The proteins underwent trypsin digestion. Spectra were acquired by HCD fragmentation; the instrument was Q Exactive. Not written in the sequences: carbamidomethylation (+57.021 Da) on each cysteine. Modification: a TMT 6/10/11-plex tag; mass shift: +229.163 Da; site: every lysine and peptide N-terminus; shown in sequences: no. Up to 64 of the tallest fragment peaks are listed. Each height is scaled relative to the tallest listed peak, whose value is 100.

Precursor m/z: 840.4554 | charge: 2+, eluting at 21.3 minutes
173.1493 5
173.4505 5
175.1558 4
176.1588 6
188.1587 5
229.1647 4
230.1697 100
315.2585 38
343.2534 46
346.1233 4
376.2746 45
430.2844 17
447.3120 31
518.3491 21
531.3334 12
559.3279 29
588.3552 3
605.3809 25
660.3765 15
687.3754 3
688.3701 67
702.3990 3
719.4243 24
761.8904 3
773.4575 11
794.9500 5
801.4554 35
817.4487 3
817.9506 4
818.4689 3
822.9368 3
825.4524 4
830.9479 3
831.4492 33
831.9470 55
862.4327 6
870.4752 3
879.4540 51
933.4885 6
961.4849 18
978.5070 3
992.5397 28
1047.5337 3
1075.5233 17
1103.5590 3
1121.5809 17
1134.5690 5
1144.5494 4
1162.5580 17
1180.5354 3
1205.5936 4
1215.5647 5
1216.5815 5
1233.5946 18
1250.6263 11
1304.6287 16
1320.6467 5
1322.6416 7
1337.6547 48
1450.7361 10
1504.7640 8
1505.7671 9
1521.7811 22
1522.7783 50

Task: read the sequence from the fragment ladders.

A precursor at m/z 840.4554 with charge 2+ means a neutral mass of 1678.896 Da.

Series: y; read from: C-terminus; start: water plus a proton (19.018):
y1 376.2746: +357.2568 = K(+229.16)
y2 447.3120: +71.0374 = A
y3 518.3491: +71.0371 = A
y4 605.3809: +87.0318 = S
y5 719.4243: +114.0434 = N
y6 879.4540: +160.0297 = C(+57.02)
y7 992.5397: +113.0857 = L/I
y8 1121.5809: +129.0412 = E
y9 1250.6263: +129.0454 = E
y10 1337.6547: +87.0284 = S
Difference between MH+ and the last y ion: 342.25 = L/I with the terminal +229.16

Start at 1.007 (a proton) and follow the b series from the N-terminus:
b1 343.2534: +342.2461 = L/I with the terminal +229.16
b2 430.2844: +87.0310 = S
b3 559.3279: +129.0435 = E
b4 688.3701: +129.0422 = E
b5 801.4554: +113.0853 = L/I
b6 961.4849: +160.0295 = C(+57.02)
b7 1075.5233: +114.0384 = N
b8 1162.5580: +87.0347 = S
b9 1233.5946: +71.0366 = A
b10 1304.6287: +71.0341 = A
Remaining mass between the last b ion and MH+ - H2O: 357.26 = K(+229.16)

The assignment is ISEEICNSAAK, and calculation gives its mass as 1678.897 Da. Note that the steps do not separate L from I.

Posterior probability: 0.99
Assigned peaks: 376.27 [y_1 +K], 447.31 [y_2 +A], 518.35 [y_3 +A], 605.38 [y_4 +S], 719.42 [y_5 +N], 879.45 [y_6 +C], 992.54 [y_7 +I], 1121.58 [y_8 +E], 1250.63 [y_9 +E], 1337.65 [y_10 +S], 343.25 [b_1 +I], 430.28 [b_2 +S], 559.33 [b_3 +E], 688.37 [b_4 +E], 801.46 [b_5 +I], 961.48 [b_6 +C], 1075.52 [b_7 +N], 1162.56 [b_8 +S], 1233.59 [b_9 +A], 1304.63 [b_10 +A], 588.36 [y_4-NH3], 702.40 [y_5-NH3], 862.43 [y_6-NH3], 1144.55 [b_8-H2O], 315.26 [a_1], 531.33 [a_3], 660.38 [a_4], 773.46 [a_5], 933.49 [a_6], 1047.53 [a_7], 1134.57 [a_8], 1205.59 [a_9], 831.45 [precursor-H2O++], 831.95 [precursor-NH3++], 346.12 [int(SEE)], 230.17 [cleaved tag]